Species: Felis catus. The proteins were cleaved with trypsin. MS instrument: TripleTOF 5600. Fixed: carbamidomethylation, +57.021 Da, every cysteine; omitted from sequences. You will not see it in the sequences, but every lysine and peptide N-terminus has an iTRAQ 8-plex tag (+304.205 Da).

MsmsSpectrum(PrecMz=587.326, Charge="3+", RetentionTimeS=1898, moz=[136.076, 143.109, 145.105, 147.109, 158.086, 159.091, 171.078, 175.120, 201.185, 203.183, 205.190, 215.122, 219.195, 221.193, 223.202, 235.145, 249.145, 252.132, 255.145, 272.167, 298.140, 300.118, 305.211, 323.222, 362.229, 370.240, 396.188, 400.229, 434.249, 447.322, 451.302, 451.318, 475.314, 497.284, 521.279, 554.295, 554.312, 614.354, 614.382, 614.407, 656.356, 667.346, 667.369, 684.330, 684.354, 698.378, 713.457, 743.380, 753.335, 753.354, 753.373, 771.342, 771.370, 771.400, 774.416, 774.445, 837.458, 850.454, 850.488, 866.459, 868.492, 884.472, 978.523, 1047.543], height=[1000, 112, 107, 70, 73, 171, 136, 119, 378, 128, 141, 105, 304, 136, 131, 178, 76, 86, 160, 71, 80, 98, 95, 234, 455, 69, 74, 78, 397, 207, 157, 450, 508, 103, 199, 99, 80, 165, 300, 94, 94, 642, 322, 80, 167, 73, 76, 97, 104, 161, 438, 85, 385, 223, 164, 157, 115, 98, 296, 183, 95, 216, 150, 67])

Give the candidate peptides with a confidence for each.
ESYSIYVYK (prob. 99%)

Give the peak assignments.
136.076  imm Y
305.211  whole tag
434.249  b1
451.318  y1
521.279  b2
614.382  y2
656.356  a3
684.354  b3
713.457  y3
753.373  b4-H2O
771.370  b4
866.459  b5-H2O
884.472  b5
1047.543  b6

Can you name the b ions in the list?
b1, b2, b3, b4, b5 and b6.